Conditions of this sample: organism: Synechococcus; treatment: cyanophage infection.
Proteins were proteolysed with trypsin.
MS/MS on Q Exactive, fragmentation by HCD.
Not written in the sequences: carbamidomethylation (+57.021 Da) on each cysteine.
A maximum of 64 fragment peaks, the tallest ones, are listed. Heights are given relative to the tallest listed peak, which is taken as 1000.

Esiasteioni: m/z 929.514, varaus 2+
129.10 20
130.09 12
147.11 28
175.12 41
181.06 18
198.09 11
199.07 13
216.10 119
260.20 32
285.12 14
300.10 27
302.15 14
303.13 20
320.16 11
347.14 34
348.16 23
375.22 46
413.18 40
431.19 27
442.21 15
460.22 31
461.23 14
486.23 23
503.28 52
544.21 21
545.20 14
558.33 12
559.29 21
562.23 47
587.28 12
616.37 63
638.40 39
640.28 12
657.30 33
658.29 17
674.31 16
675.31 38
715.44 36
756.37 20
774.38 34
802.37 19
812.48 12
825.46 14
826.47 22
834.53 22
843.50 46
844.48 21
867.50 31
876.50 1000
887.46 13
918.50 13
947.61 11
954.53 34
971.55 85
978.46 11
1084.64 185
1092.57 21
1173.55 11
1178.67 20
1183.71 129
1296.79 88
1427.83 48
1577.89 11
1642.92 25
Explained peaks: 147.11 (y1) | 260.20 (y2) | 375.22 (y3) | 503.28 (y4) | 616.37 (y5) | 715.44 (y6) | 843.50 (y7) | 971.55 (y8) | 1084.64 (y9) | 1183.71 (y10) | 1296.79 (y11) | 1427.83 (y12) | 1642.92 (y14) | 216.10 (b2) | 303.13 (b3) | 431.19 (b4) | 562.23 (b5) | 675.31 (b6) | 774.38 (b7) | 887.46 (b8) | 129.10 (y1-H2O) | 130.09 (y1-NH3) | 826.47 (y7-NH3) | 954.53 (y8-NH3) | 198.09 (b2-H2O) | 199.07 (b2-NH3) | 285.12 (b3-H2O) | 413.18 (b4-H2O) | 545.20 (b5-NH3) | 657.30 (b6-H2O) | 658.29 (b6-NH3) | 756.37 (b7-H2O) | 347.14 (SQM internal) | 460.22 (SQML internal)
Peptide: SQSQMLVLQQVLQDLK
Est. probability: 0.99
Competing matches: none in contention
Intensity explained: 49%
Backbone bonds with an ion: 14 of 15